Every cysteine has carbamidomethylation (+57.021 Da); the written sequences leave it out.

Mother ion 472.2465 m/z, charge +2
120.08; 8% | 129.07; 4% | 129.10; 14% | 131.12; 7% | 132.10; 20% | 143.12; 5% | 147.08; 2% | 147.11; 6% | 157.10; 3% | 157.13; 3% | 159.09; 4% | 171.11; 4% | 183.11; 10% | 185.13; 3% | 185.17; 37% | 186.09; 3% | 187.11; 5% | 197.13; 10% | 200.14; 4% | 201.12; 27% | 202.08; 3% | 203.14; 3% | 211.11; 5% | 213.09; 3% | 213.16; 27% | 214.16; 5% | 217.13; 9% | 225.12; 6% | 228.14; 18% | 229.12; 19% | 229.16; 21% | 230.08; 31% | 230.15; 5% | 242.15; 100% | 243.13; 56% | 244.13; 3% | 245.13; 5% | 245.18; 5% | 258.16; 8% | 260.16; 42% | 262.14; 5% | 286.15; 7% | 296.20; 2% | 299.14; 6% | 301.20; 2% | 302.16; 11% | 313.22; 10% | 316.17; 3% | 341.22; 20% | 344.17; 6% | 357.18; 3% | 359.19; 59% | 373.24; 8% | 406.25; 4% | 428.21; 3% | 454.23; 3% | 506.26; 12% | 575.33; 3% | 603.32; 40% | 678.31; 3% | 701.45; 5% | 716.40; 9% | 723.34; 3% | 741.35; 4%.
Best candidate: AGLDAAGQGAL, very high, 99%
PTMs: none; Monoisotopic mass: 942.4771 Da; Mass error: +1.5 ppm; Protein: Myoglobin (mb, Q6VN46); Taxon: Danio rerio; Precursor neutral mass: 942.478 Da; Cleavage: one end was not made by the enzyme
Annotation: 129.07 is b2 | 132.10 is y1 | 185.13 is y2-18 | 203.14 is y2 | 214.16 is a3 | 242.15 is b3 | 260.16 is y3 | 357.18 is b4 | 428.21 is b5 | 723.34 is b9-18 | 741.35 is b9

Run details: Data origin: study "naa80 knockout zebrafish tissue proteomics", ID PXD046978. Organism(s): Danio rerio. Tissue lysis in NP-40 buffer, reduction/alkylation, protein aggregation capture on magnetic beads, trypsin/LysC digestion, C18 desalting; nanoLC 50 cm C18, 195 min gradient, Orbitrap Exploris 480 DDA Top15 HCD. Conditions of this sample: material: gut; genotype: wild type. Digestion of the proteins employed trypsin. Fragment spectra were generated by HCD and measured on Orbitrap Exploris 480.